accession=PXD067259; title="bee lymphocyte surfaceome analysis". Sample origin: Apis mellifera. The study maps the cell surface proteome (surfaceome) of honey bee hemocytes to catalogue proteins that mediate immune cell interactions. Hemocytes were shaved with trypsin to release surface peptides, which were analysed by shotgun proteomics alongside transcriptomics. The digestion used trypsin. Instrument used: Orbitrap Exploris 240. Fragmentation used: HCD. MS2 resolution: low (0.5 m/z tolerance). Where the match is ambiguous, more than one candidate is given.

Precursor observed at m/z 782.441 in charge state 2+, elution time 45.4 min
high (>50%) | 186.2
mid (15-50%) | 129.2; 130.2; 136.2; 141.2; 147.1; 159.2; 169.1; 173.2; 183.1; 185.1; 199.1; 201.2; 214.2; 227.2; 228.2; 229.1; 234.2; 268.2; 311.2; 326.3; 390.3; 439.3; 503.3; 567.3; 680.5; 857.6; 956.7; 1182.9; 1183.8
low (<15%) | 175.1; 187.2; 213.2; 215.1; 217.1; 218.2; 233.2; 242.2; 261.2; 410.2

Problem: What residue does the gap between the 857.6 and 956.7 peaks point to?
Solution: That is a gap of 99.1, so it matches valine (V) (residue mass 99.1).

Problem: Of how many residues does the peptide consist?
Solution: The peptide has 14 residues.

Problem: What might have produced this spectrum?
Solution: NVPAPEVLQIINEK (secure, 99%)

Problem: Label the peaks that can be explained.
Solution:
a2	186.2
b2	214.2
y1-H2O	129.2
y10	1182.9
y1	147.1
y3	390.3
y8	956.7
y7	857.6
y10 13C	1183.8
y4	503.3
b3	311.2